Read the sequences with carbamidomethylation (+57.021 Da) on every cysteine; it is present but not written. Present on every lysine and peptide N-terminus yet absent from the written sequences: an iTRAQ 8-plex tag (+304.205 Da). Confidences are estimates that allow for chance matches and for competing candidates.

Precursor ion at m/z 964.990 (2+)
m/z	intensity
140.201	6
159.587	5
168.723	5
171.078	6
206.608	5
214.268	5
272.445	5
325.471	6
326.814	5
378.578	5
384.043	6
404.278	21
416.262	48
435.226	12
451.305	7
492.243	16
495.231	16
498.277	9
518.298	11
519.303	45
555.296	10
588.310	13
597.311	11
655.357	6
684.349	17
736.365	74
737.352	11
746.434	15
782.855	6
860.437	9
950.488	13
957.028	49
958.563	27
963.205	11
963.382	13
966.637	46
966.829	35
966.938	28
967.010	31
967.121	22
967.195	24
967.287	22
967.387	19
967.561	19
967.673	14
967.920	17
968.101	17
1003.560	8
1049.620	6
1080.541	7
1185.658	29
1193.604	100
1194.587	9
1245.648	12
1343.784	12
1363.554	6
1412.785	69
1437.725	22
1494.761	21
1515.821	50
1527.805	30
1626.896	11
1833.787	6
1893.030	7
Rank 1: DYTPGNQLPFGPVGY - 90%
Chemical formula: C83[13C]7H129N20[15N]O26 | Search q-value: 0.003 | Protein: proteasome endopeptidase complex (PHATRDRAFT_51691, B7FUL2) | Order taken from the database: D1-T3, P4-Q7, P9-F10, P12-Y15
Fragment annotation:
b8	1193.604
y7	736.365
b10	1437.725
b11	1494.761
b3	684.349
y5	492.243
y4	435.226
y12	1245.648
b7	1080.541

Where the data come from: The sample originates from Phaeodactylum tricornutum. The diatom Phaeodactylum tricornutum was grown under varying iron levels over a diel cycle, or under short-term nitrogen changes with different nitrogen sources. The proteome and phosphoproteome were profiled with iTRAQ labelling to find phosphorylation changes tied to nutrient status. Recorded for this sample: material: cells. The protease used was trypsin. The data come from LTQ Orbitrap Velos.